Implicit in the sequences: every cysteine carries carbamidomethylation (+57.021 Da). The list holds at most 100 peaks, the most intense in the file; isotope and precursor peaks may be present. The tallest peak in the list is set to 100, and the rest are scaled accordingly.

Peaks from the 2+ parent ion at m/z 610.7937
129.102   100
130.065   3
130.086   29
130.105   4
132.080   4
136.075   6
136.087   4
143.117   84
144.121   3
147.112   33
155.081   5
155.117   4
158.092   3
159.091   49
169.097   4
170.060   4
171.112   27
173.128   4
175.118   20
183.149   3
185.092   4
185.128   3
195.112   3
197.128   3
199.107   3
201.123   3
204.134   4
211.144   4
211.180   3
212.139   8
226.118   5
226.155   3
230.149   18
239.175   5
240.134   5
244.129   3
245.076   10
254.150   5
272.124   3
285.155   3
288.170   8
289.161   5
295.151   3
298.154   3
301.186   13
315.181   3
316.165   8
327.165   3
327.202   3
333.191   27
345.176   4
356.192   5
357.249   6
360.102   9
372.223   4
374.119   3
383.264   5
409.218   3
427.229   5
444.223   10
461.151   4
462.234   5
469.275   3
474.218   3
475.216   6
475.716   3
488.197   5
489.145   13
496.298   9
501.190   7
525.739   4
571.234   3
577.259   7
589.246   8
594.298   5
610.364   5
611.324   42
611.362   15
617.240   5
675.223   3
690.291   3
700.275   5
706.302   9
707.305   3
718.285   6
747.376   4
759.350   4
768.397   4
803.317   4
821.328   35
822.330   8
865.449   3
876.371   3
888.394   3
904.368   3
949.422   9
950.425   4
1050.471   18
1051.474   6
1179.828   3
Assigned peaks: y1-H2O (129.102), y1-NH3 (130.086), y1-H2O M+1 (130.105), a2 (143.117), a2 M+1 (144.121), y1 (147.112), Imm-W (159.091), b2 (171.112), int(VT-CO) (173.128), int(VT) (201.123), int(TK-H2O) (212.139), int(TK) (230.149), int(KD) (244.129), int(DE) (245.076), b3-H2O (254.150), y2-H2O (315.181), y2-NH3 (316.165), int(TKD-H2O) (327.165), y2 (333.191), int(TKD) (345.176), int(DED) (360.102), int(EDE) (374.119), y3-H2O (444.223), y3 (462.234), int(TKDE) (474.218), y7^2+ (475.216), y7^2+ M+1 (475.716), int(KDED) (488.197), int(DEDE) (489.145), y8^2+ (525.739), y4 (577.259), y5 (706.302), y5 M+1 (707.305), b7 (759.350), y6-H2O (803.317), y6 (821.328), y6 M+1 (822.330), b8 (888.394), y7 (949.422), y7 M+1 (950.425), y8 (1050.471), y8 M+1 (1051.474)
Shortlist:
#1 AVTKDEDEWK: very high
Mods: none | Theoretical neutral mass: 1219.5721 Da | Share of listed intensity explained: 66% | Backbone bonds with an ion: 8 of 9 | Protein match: Protein CDV3 homolog (CDV3, Q9UKY7) | Residues: 77-86 | Residues whose order the peaks leave open: A1-V2

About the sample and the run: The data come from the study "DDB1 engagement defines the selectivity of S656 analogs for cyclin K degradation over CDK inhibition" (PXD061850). Biological source: Homo sapiens. Digestion enzyme: trypsin. MS/MS on Q Exactive HF, fragmentation by HCD.